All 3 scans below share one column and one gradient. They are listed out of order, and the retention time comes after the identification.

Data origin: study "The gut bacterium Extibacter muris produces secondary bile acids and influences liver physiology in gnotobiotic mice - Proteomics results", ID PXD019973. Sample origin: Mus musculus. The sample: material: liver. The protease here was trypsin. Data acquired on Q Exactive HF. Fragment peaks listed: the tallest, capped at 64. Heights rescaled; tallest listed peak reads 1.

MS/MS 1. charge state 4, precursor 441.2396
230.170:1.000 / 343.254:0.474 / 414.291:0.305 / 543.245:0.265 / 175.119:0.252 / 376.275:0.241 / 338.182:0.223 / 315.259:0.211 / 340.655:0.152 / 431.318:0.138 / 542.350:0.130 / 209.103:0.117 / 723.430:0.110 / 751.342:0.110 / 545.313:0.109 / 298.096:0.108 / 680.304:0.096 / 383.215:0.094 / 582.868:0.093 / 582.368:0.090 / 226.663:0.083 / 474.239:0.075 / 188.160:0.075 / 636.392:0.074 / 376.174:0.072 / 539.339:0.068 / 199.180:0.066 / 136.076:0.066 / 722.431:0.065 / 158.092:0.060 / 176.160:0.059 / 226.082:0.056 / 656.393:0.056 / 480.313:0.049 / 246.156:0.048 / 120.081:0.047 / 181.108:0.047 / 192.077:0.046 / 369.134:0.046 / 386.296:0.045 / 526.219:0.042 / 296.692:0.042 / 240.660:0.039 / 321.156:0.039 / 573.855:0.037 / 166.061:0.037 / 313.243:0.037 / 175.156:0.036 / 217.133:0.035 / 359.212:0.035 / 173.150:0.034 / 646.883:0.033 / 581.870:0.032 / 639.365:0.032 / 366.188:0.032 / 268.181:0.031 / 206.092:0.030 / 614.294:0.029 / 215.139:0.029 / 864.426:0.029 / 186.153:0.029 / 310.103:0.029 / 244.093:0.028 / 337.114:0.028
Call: (tmt)-LAQNELIAHC(cam)HAR (99%)
Fragment matches: 158.092 y1-NH3, 175.119 y1, 230.170 whole tag, 246.156 y2, 315.259 a1, 340.655 y5++, 343.254 b1, 366.188 y3-NH3, 369.134 internal AHC(cam), 376.174 y6++, 383.215 y3, 386.296 a2, 414.291 b2, 526.219 y4-NH3, 542.350 b3, 543.245 y4, 639.365 b4-NH3, 656.393 b4, 680.304 y5, 751.342 y6, 864.426 y7
tR = 40.0 min

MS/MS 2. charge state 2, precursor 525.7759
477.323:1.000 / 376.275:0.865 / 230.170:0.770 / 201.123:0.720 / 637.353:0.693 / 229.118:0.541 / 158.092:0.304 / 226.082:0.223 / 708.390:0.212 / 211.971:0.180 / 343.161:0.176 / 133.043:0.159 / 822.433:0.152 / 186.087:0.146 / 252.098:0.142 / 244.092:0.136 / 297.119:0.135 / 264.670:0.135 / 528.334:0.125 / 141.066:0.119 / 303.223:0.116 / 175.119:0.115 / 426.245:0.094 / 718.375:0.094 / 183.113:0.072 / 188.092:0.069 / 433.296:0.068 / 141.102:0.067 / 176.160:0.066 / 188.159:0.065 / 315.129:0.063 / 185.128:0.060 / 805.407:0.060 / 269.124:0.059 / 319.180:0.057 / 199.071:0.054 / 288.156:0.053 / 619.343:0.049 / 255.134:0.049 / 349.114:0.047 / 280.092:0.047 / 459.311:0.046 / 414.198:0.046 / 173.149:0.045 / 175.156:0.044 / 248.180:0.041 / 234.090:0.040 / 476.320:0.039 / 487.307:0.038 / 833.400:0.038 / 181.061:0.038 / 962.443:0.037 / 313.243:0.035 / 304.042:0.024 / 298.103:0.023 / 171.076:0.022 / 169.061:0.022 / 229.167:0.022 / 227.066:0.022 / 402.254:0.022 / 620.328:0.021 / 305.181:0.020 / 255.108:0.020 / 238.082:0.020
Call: VENAC(cam)TK(tmt) (98%)
Fragment matches: 133.043 C(cam) immonium, 158.092 internal NA-CO, 186.087 internal NA, 201.123 a2, 226.082 internal EN-H2O, 229.118 b2, 230.170 whole tag, 244.092 internal EN, 297.119 internal ENA-H2O, 315.129 internal ENA, 343.161 b3, 376.275 y1, 414.198 b4, 459.311 y2-H2O, 477.323 y2, 619.343 y3-H2O, 620.328 y3-NH3, 637.353 y3, 708.390 y4, 805.407 y5-NH3, 822.433 y5
tR = 18.2 min

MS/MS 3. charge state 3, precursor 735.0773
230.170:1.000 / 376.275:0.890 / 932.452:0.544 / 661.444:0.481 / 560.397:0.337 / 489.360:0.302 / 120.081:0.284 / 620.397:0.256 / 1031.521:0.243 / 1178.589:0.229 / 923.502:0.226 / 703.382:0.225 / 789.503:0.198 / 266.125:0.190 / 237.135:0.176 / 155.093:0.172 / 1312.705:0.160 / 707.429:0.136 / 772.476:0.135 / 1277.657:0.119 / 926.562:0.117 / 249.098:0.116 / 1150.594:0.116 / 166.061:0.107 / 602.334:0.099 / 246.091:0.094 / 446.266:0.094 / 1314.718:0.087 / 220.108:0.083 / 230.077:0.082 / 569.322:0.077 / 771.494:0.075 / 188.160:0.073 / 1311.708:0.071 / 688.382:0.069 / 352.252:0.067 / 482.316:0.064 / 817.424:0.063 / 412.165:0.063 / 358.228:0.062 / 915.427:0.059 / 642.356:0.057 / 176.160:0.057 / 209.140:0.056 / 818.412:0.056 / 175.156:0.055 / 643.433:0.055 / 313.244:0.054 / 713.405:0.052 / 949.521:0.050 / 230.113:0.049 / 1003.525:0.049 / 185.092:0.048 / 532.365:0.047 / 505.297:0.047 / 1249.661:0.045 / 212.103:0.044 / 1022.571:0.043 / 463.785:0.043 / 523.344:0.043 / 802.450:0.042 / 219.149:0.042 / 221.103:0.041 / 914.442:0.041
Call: NDTK(tmt)EDVFVHQTAIK(tmt) (99%)
Fragment matches: 120.081 F immonium, 209.140 internal VH-CO, 212.103 internal QT-H2O, 230.077 b2, 230.113 internal QT, 230.170 whole tag, 237.135 internal VH, 266.125 internal HQ, 376.275 y1, 463.785 y6++, 489.360 y2, 560.397 y3, 602.334 internal K(tmt)ED, 643.433 y4-H2O, 661.444 y4, 688.382 b4, 703.382 internal DTK(tmt)E, 771.494 y5-H2O, 772.476 y5-NH3, 789.503 y5, 817.424 b5, 914.442 b6-H2O, 915.427 b6-NH3, 926.562 y6, 932.452 b6, 1003.525 a7, 1031.521 b7, 1150.594 a8, 1178.589 b8, 1249.661 a9, 1277.657 b9
tR = 55.3 min